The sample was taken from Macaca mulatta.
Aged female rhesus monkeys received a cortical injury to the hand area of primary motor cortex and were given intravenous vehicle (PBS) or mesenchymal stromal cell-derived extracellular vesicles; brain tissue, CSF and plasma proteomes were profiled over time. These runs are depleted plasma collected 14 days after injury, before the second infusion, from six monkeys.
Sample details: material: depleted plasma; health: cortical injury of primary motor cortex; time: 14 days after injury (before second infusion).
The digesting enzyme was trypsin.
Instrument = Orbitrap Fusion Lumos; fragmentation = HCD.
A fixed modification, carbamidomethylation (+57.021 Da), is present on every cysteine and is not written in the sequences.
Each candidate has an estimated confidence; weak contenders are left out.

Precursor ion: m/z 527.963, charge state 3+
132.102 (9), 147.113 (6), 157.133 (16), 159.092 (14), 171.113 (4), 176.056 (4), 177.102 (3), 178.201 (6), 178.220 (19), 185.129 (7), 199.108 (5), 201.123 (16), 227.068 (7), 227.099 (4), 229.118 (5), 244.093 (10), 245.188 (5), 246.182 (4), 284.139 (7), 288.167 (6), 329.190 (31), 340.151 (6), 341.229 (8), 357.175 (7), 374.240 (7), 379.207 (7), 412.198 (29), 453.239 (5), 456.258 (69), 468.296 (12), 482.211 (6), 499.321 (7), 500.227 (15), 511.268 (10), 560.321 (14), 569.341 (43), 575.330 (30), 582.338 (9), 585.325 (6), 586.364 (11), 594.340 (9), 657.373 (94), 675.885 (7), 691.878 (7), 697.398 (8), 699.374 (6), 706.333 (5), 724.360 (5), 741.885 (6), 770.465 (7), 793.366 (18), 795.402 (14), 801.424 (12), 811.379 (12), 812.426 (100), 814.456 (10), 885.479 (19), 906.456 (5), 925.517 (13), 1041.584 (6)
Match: RALDLQDLPWQVK, high, 99%
Mods: none | Formula: C72H116N20O20 | Calculated mass: 1580.8675 Da | Explained intensity: 66% | Bonds covered: 10 of 12 | Source protein: Vitamin K-dependent protein Z (EGK_09477, G7NJN3) | Protein positions: 205-217 | Taxon: Macaca mulatta | Neutral mass: 1580.867 Da | Residues the ladder does not order: R1-L3
Peak annotations: b(7) at 812.426, y(5) at 657.373, b(4) at 456.258, b(5) at 569.341, y(5)(2+) at 329.190, internal PWQ at 412.198, y(7) at 885.479, internal LD-CO at 201.123, internal AL-CO at 157.133, b(7)-NH3 at 795.402, imm W at 159.092, y(4) at 560.321, b(8) at 925.517, internal PWQV at 511.268, internal QD at 244.093, b(3) at 341.229, b(6) at 697.398, y(3) at 374.240, internal PW at 284.139, internal DLQ at 357.175, y(6) at 770.465, internal AL at 185.129, y(1) at 147.113, internal LD at 229.118, y(2) at 246.182